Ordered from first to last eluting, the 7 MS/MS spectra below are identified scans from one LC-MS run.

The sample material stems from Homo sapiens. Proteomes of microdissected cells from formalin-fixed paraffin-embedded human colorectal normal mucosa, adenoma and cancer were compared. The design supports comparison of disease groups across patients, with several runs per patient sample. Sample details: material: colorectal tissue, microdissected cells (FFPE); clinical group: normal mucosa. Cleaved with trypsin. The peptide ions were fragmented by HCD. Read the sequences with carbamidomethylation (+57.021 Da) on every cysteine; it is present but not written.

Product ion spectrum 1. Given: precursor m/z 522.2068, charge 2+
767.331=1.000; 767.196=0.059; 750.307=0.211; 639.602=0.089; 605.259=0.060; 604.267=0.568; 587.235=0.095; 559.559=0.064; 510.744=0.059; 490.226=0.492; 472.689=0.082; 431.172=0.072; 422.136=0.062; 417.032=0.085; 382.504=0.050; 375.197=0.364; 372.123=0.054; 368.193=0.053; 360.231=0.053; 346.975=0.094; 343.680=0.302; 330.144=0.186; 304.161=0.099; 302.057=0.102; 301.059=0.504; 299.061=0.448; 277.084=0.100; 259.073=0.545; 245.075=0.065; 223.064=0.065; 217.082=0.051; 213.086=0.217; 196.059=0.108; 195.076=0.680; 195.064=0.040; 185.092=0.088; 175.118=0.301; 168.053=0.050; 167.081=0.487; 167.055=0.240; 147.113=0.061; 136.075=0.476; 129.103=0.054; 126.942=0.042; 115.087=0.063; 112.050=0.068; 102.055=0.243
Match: EM(+15.99)YNDAER [near certain, 99%]
Ions assigned: a1 at 102.055, imm Y at 136.075, y1 at 175.118, b2-CH4SO at 213.086, b2-H2O at 259.073, b2 at 277.084, y2 at 304.161, y3 at 375.197, b3-H2O at 422.136, y4 at 490.226, y5-NH3 at 587.235, y5 at 604.267, y6-NH3 at 750.307, y6 at 767.331

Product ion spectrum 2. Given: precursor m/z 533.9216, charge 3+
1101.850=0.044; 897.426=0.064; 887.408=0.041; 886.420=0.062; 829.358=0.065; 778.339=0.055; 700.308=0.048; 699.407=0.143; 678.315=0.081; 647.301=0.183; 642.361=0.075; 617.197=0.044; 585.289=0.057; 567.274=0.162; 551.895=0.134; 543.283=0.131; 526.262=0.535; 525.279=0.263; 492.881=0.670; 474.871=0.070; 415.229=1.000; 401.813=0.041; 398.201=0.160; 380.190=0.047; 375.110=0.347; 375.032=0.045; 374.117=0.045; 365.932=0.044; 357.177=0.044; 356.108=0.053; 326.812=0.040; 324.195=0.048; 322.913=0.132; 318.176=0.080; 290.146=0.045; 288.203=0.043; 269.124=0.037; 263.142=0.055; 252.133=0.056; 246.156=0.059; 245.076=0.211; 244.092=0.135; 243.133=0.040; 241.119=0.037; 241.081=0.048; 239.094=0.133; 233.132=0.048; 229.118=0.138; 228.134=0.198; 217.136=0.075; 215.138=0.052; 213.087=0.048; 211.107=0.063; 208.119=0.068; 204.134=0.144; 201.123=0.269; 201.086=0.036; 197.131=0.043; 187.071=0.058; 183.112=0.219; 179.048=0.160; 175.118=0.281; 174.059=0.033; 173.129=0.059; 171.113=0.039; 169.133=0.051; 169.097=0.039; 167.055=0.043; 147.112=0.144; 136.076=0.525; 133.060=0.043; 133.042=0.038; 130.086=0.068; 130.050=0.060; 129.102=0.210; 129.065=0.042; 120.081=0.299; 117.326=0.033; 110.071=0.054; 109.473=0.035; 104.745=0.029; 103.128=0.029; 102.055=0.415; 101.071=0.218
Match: EVLNEEDEVQPNGK [near certain, 99%]
Ions assigned: imm Q at 101.071, a1 at 102.055, y1-H2O at 129.102, y1-NH3 at 130.086, y1 at 147.112, a2 at 201.123, y2 at 204.134, y4 2+ at 208.119, b2-H2O at 211.107, b2 at 229.118, int. PNG at 269.124, y3 at 318.176, b3-H2O at 324.195, int. EED-H2O at 356.108, int. LNE at 357.177, int. EED at 374.117, y4-NH3 at 398.201, y4 at 415.229, y5-NH3 at 526.262, y5 at 543.283, b5-H2O at 567.274, b5 at 585.289, y6 at 642.361, b7 at 829.358, y8 at 886.420

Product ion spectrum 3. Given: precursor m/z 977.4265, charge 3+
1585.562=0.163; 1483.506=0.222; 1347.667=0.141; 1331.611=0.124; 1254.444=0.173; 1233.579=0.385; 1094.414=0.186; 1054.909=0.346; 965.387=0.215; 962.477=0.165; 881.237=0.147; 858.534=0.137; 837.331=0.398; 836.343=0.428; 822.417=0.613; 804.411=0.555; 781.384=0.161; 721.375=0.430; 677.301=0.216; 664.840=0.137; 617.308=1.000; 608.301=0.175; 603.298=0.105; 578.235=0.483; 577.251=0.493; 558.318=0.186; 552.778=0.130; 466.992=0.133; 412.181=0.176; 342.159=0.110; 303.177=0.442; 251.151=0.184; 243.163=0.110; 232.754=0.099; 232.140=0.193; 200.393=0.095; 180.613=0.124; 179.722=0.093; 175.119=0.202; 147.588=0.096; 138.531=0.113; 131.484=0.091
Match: LHGHLYTPGQEITNDCEQCVCN(+0.98)AGR [near certain, 99%]
Ions assigned: y1 at 175.119, y2 at 232.140, b2 at 251.151, y3 at 303.177, int. PGQE at 412.181, b10 2+ at 552.778, b5 at 558.318, y5 at 578.235, b11-H2O 2+ at 608.301, b11 2+ at 617.308, b12-H2O 2+ at 664.840, y6 at 677.301, b6 at 721.375, b14 2+ at 781.384, b7-H2O at 804.411, b7 at 822.417, y7 at 837.331, y8 at 965.387, y18 2+ at 1054.909, y9 at 1094.414, b11 at 1233.579, y10 at 1254.444

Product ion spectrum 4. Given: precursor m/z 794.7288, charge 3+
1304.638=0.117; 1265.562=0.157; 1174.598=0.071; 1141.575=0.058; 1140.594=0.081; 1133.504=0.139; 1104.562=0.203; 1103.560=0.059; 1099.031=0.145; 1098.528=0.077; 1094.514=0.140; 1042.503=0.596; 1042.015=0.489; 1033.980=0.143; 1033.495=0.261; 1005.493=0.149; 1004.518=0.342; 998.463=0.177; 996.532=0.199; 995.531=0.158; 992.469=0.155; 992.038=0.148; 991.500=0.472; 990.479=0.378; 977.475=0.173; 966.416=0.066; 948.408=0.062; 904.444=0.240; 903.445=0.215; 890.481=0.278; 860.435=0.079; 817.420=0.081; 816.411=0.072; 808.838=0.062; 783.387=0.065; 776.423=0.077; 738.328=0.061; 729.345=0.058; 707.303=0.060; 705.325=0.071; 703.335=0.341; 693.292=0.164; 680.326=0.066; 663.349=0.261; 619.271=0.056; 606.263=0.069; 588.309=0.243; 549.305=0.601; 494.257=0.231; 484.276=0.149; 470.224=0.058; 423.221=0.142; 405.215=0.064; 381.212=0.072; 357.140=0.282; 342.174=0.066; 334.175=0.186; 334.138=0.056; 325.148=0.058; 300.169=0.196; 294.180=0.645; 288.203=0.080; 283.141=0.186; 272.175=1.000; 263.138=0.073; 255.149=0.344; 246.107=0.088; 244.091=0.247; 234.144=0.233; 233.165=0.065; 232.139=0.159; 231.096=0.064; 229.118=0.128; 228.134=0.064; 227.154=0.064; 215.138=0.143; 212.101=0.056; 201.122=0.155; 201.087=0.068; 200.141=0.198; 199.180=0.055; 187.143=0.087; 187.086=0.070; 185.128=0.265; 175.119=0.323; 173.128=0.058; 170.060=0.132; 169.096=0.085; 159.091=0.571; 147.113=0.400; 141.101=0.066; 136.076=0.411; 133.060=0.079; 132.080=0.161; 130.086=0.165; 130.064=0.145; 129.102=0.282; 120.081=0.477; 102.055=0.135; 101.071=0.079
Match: WIEYDRTETAINNLNPAFSK [near certain, 99%]
Ions assigned: imm E at 102.055, imm F at 120.081, y1-H2O at 129.102, y1-NH3 at 130.086, imm Y at 136.076, y1 at 147.113, imm W at 159.091, y2 at 234.144, a2 at 272.175, int. NPA at 283.141, b2 at 300.169, int. INN at 342.174, y3 at 381.212, y9-NH3 2+ at 494.257, y5 at 549.305, y6 at 663.349, b5 at 707.303, y7 at 776.423, b14 2+ at 860.435, y8 at 890.481, y17 2+ at 977.475, b17-H2O 2+ at 992.469, y9 at 1004.518, y18-NH3 2+ at 1033.495, y18 2+ at 1042.015, b10 at 1265.562

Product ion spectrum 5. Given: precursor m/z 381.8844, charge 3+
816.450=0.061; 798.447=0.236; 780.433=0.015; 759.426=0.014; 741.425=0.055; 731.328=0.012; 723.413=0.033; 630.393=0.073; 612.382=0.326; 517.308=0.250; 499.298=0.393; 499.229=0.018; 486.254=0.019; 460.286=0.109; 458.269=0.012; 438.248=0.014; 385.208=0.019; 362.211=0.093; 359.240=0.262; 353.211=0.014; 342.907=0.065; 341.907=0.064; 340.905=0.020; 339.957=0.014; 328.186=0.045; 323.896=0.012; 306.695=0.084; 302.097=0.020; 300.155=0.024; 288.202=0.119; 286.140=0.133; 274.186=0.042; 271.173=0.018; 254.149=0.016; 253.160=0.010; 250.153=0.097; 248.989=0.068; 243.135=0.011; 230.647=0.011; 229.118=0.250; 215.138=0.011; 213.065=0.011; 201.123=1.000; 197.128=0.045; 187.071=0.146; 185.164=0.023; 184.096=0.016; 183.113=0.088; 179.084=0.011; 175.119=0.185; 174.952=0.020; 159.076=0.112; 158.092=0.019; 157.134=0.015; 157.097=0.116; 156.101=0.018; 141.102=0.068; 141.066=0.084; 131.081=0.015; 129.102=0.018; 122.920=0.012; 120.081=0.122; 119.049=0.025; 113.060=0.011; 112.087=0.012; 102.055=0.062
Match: DLVGELGTALR [near certain, 99%]
Ions assigned: imm E at 102.055, imm R-NH3 at 112.087, int. VG-CO at 129.102, int. GT-CO at 131.081, int. GT-H2O at 141.066, int. VG at 157.097, y1-NH3 at 158.092, int. GT at 159.076, y1 at 175.119, int. GE at 187.071, a2 at 201.123, int. EL-CO at 215.138, b2 at 229.118, y4 2+ at 230.647, int. EL at 243.135, y5-H2O 2+ at 250.153, y2-NH3 at 271.173, int. VGE at 286.140, y2 at 288.202, int. GEL at 300.155, y6-H2O 2+ at 306.695, b3 at 328.186, y3 at 359.240, b4 at 385.208, y9 2+ at 458.269, y4 at 460.286, y5-H2O at 499.298, y5 at 517.308, y6-H2O at 612.382, y6 at 630.393, y7-H2O at 741.425, y8-H2O at 798.447, y8 at 816.450

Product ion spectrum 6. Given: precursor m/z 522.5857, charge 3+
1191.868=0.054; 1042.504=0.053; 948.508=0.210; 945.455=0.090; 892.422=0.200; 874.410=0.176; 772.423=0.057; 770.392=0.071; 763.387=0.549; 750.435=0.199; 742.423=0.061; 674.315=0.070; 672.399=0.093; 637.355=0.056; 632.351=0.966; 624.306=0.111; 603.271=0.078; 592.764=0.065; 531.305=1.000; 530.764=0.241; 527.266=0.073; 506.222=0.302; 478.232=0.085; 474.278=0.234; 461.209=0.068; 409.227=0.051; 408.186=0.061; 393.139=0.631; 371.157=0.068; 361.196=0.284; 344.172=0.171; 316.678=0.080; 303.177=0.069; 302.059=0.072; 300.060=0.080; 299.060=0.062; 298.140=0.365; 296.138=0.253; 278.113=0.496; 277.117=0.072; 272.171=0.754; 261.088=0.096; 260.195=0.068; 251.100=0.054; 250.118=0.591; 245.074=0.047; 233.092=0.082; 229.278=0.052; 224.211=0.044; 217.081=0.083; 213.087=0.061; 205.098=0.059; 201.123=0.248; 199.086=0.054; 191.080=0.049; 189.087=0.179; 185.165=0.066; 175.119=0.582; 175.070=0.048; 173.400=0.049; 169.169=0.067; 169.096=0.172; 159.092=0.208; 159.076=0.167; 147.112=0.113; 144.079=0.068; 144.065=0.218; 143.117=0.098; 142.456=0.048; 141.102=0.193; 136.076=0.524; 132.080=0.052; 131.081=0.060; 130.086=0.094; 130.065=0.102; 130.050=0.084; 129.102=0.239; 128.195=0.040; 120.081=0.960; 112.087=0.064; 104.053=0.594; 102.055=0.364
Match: NYDIPAEMTGLWR [near certain, 99%]
Ions assigned: imm E at 102.055, imm M at 104.053, imm R-NH3 at 112.087, int. TG-CO at 131.081, imm Y at 136.076, int. PA-CO at 141.102, int. TG at 159.076, imm W at 159.092, int. PA at 169.096, y1 at 175.119, a2 at 250.118, b2-NH3 at 261.088, b2 at 278.113, int. PAE at 298.140, y5 2+ at 316.678, y2-NH3 at 344.172, y2 at 361.196, b3 at 393.139, y3 at 474.278, b4 at 506.222, y9 2+ at 530.764, y4 at 531.305, b5 at 603.271, y5 at 632.351, b6 at 674.315, y6 at 763.387, y7-H2O at 874.410, y7 at 892.422, y8-H2O at 945.455, y9-H2O at 1042.504

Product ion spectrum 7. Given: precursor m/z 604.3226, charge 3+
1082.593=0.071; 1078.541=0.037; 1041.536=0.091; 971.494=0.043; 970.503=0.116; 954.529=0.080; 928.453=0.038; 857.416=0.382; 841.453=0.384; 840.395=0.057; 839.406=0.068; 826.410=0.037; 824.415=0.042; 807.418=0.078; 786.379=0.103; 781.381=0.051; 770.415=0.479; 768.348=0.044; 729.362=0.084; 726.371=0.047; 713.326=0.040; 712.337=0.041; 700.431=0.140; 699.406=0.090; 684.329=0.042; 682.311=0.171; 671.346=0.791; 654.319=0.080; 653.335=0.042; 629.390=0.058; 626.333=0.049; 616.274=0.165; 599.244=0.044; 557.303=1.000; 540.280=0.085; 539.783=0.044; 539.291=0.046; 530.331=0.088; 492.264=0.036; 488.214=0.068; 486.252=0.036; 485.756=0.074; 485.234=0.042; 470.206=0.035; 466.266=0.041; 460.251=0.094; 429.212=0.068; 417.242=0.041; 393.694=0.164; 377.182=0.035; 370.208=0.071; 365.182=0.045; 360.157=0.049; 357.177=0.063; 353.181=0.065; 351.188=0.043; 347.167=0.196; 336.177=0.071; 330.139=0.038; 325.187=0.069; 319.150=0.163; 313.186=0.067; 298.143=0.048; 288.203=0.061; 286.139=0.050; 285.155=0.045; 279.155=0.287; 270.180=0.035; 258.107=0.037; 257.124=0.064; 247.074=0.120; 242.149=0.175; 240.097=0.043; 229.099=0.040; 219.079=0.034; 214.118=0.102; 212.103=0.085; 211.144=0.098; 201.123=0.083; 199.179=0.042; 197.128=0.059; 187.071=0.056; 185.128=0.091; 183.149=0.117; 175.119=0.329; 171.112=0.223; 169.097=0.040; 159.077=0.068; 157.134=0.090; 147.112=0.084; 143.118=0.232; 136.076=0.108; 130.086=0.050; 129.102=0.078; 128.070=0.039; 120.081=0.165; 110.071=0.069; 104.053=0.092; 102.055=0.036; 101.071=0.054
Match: MDLQQIGALAVNPLGDR [near certain, 99%]
Ions assigned: imm Q at 101.071, imm M at 104.053, int. IG-CO at 143.118, int. AL-CO at 157.134, int. IG at 171.112, y1 at 175.119, int. PL-CO at 183.149, int. AL at 185.128, int. PL at 211.144, int. NP at 212.103, int. VN at 214.118, a2 at 219.079, int. LQ at 242.149, b2 at 247.074, int. QQ at 257.124, y5 2+ at 279.155, int. AVN at 285.155, int. LGD at 286.139, int. GALA at 313.186, int. NPL at 325.187, y3-NH3 at 330.139, y6 2+ at 336.177, y3 at 347.167, int. DLQ at 357.177, b3 at 360.157, int. LQQ at 370.208, y4 at 460.251, b4-H2O at 470.206, int. DLQQ at 485.234, b4 at 488.214, y5-H2O at 539.291, y5-NH3 at 540.280, y5 at 557.303, b5-NH3 at 599.244, b5 at 616.274, y6-H2O at 653.335, y6-NH3 at 654.319, y6 at 671.346, b6-NH3 at 712.337, b6 at 729.362, y7 at 770.415, b7 at 786.379, b8-H2O at 839.406, b8-NH3 at 840.395, y8 at 841.453, b8 at 857.416, y9 at 954.529, b9 at 970.503, b10 at 1041.536, y11 at 1082.593